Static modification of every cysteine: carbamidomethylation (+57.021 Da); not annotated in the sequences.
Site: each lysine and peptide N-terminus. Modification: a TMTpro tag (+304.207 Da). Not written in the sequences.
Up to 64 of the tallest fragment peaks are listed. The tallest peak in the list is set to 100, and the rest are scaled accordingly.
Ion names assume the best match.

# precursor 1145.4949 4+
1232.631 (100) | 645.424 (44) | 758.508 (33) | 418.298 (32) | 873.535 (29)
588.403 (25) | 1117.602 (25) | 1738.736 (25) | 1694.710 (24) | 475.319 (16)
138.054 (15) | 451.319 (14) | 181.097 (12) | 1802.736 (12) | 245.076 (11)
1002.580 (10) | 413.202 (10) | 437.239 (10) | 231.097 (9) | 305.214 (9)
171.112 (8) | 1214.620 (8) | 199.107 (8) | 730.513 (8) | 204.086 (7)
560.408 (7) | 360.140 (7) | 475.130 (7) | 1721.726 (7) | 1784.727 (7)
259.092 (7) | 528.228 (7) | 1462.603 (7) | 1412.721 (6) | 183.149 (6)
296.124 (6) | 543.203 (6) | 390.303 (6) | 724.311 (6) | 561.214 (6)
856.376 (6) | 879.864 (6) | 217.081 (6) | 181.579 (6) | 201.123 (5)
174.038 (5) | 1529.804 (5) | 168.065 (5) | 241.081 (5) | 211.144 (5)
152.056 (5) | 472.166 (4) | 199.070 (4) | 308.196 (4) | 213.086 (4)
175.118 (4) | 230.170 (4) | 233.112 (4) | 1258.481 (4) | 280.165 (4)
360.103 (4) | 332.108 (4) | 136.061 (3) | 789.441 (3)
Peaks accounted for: 233.112 is y(2), 418.298 is b(1), 475.319 is b(2), 588.403 is b(3), 645.424 is b(4), 758.508 is b(5), 873.535 is b(6), 1002.580 is b(7), 1117.602 is b(8), 1232.631 is b(9), 1529.804 is b(12), 472.166 is y(7)-H2O(2+), 1802.736 is y(16)-H3PO4, 1214.620 is b(9)-H2O, 1412.721 is b(11)-H2O, 390.303 is a(1), 560.408 is a(3), 730.513 is a(5), 171.112 is internal-GL, 181.097 is internal-PT-H2O, 183.149 is internal-PL-CO, 199.070 is internal-DT-H2O, 199.107 is internal-PT, 201.123 is internal-TV, 211.144 is internal-PL, 213.086 is internal-DP, 217.081 is internal-DT, 231.097 is internal-TE, 241.081 is internal-EE-H2O, 245.076 is internal-DE, 259.092 is internal-EE, 308.196 is internal-PPL, 332.108 is internal-DDT, 360.103 is internal-DED, 360.140 is internal-TEE, 413.202 is internal-DPTV, 437.239 is internal-PPLE, 475.130 is internal-DEDD, 528.228 is internal-PTVDD, 305.214 is intact tag
Ranking: {"LGLGIDEDDPTVDDTSAAVTEEMPPLEGDDDTS[Phospho]RM[Oxidation]EEVD": 0.55, "LGLGIDEDDPTVDDTSAAVTEEMPPLEGDDDT[Phospho]SRM[Oxidation]EEVD": 0.30}
The doubt is over which residue is modified.
Source protein: Heat shock protein HSP 90-alpha (Hsp90aa1, P07901) | Protein positions: 695-733

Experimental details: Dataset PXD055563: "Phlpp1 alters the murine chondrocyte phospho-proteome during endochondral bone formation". The sample material stems from Mus musculus. Recorded for this sample: material: chondrocytes; extract: phosphopeptide enriched (Fe-NTA); fraction: 07. Enzymatic digestion was performed using trypsin. These spectra were measured on Orbitrap Fusion Lumos.